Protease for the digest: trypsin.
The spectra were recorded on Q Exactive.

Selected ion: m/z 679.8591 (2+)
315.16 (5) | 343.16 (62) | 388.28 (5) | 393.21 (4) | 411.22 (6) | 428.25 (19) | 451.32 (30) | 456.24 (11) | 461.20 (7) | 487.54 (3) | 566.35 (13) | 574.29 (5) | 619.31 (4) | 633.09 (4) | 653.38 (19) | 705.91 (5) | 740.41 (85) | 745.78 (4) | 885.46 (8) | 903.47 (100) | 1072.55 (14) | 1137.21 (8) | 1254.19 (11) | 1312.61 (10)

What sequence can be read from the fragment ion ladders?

With m/z 679.8591 and charge 2+, the precursor has a neutral mass of 1357.704 Da.

The y series is read from the C-terminus and starts from water plus a proton (19.018):
y1 451.32: +432.30 = K(+304.21)
y2 566.35: +115.03 = D
y3 653.38: +87.03 = S
y4 740.41: +87.03 = S
y5 903.47: +163.06 = Y
Last y ion to whole peptide (MH+): 455.24 = a gap, not read here

b fragments, read from the N-terminus, starting with one proton (1.007):
b? 343.16: +342.15 = a gap, not read here
b? 456.24: +113.08 = L/I
b? 619.31: +163.07 = Y

Sequence with mass gaps: <gap 342.15>LYSSDK(tmtpro). L is written for L/I.

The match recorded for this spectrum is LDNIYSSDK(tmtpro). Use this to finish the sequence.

LDN accounts for the 342.15 gap (calc. 342.154).
The peptide's calculated mass is 1357.705 Da.

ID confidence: 99%
Peak annotations: 451.32 is y1 | 566.35 is y2 | 653.38 is y3 | 740.41 is y4 | 903.47 is y5 | 343.16 is b3 | 456.24 is b4 | 619.31 is b5 | 885.46 is y5-H2O | 315.16 is a3 | 428.25 is a4